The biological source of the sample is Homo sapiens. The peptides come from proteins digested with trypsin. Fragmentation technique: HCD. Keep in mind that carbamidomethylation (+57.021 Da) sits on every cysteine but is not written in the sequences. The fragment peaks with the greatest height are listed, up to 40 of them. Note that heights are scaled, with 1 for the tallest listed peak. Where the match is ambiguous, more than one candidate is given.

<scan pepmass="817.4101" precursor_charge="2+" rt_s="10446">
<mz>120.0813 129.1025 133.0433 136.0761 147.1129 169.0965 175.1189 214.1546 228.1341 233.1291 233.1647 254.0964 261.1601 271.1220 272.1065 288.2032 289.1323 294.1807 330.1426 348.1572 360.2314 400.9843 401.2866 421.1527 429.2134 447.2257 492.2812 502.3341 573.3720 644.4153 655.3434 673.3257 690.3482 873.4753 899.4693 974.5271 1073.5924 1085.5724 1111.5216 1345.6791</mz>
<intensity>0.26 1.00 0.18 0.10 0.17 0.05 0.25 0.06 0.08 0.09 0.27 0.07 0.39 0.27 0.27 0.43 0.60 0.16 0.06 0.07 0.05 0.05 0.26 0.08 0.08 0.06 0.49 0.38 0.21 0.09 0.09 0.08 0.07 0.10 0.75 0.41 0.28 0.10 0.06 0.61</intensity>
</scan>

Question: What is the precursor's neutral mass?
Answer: 1632.806 Da, i.e. (m/z − 1.00728) × 2.

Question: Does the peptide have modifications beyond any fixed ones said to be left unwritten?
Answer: No modifications to list.

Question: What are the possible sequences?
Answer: KCPYSVPFYPTFK, probability 99%

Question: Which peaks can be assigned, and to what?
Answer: imm. F 120.0813; y1-18 129.1025; imm. C(cam) 133.0433; imm. Y 136.0761; y1 147.1129; b2-18 271.1220; b2-17 272.1065; b2 289.1323; y2 294.1807; int. PYS-18 330.1426; int. PYS 348.1572; int. CPY 421.1527; int. PYSV 447.2257; y4 492.2812; y5 655.3434; y7 899.4693; y9 1085.5724; y11 1345.6791

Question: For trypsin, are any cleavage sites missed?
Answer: Missed cleavages: 1; C-terminal to K1.

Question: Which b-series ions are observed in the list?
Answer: b2.